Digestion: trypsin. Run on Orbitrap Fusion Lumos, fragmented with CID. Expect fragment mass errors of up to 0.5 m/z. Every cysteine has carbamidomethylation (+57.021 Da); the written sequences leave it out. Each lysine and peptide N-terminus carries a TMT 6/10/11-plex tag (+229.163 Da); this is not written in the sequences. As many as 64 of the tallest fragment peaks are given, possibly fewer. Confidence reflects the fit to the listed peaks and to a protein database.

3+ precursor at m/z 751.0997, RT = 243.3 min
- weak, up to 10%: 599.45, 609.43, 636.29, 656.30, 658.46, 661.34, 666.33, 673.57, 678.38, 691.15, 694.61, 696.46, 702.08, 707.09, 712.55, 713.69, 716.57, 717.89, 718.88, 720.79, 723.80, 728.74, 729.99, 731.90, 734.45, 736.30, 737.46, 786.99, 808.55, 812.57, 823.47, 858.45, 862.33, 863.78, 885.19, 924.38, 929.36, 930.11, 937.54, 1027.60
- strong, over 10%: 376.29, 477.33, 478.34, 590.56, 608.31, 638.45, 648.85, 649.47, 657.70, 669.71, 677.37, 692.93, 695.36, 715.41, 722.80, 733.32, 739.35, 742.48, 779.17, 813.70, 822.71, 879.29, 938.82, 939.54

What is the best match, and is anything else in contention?
IISEEIITSVELSMTK
Confidence: very strong

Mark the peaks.
376.29 [y1] | 477.33 [y2] | 478.34 [y2 13C] | 608.31 [y3] | 609.43 [y3 13C] | 648.85 [b10-H2O²⁺] | 657.70 [b10²⁺] | 669.71 [y10²⁺] | 677.37 [y4-H2O] | 695.36 [y4] | 696.46 [y4 13C] | 713.69 [b11-H2O²⁺] | 722.80 [b11²⁺] | 779.17 [b12²⁺] | 808.55 [y5] | 813.70 [b13-H2O²⁺] | 822.71 [b13²⁺] | 879.29 [b14-H2O²⁺] | 937.54 [y6] | 938.82 [b15²⁺] | 1027.60 [b7]

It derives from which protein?
Interferon-gamma-inducible GTPase Ifgga2 protein (LOC134483037, J7PDL5), residues 33 to 48; number of other genes with the same peptide: 4.

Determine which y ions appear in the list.
y1, y2, y3, y4, y5, y6 and y10.